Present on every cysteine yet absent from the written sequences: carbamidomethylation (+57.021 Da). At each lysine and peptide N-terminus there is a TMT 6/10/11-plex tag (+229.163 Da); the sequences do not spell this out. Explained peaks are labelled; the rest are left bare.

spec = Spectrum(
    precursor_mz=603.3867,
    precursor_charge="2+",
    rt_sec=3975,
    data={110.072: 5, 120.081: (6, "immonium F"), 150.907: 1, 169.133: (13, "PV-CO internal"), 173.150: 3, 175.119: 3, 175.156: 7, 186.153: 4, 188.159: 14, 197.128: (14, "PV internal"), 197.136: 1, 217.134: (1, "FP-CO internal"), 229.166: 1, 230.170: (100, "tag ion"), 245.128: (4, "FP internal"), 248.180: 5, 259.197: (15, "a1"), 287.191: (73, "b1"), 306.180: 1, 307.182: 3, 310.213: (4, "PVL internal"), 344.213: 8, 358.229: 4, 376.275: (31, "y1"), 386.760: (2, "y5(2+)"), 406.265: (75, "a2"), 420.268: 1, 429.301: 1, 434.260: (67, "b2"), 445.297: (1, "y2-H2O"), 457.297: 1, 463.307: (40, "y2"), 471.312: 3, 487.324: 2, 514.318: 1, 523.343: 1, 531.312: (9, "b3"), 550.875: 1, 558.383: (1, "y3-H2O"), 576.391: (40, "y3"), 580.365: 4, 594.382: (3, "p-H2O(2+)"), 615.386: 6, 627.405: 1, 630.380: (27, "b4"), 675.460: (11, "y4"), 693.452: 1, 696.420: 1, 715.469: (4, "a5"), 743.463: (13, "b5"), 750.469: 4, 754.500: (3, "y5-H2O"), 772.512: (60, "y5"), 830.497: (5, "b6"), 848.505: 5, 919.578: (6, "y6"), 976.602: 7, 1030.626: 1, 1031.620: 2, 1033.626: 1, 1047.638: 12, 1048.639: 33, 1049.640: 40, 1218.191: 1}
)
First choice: GFPVLSK
Chance of being right: 99%
Modifications: only the fixed ones; Formula: C52[13C]8H98N10[15N]2O13; Error: +0.3 ppm; Matched intensity: 77%; Bond coverage: 6 of 6; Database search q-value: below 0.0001; Taxon: Mus musculus; Measured neutral mass: 1204.759 Da; Order taken from the database: none

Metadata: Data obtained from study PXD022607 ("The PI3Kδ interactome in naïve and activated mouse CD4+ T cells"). The sample was taken from Mus musculus. Experimental condition: material: CD4+ T cell blasts; extract: streptavidin affinity purification; mixed: p110δ-AviTag vs control pull-down, unstimulated vs TCR-stimulated. Peptides were produced with trypsin as the protease. Instrument: Q Exactive Plus; fragmentation: HCD.